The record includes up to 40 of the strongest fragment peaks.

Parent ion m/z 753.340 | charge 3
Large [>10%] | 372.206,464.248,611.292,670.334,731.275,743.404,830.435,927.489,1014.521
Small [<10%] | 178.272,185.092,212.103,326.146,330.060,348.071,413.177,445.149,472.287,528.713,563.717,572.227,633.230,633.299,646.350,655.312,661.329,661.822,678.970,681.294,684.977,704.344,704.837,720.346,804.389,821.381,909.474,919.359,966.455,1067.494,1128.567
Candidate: none found

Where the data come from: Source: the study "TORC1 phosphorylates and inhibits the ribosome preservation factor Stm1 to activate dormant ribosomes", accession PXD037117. The study's record names Saccharomyces cerevisiae and Homo sapiens. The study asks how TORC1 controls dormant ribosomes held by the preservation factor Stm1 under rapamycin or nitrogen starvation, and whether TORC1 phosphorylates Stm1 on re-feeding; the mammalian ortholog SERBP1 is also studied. Conditions of this sample: extract: phosphopeptides (Fe(III)-IMAC enrichment). Analysis was carried out on Orbitrap Fusion Lumos.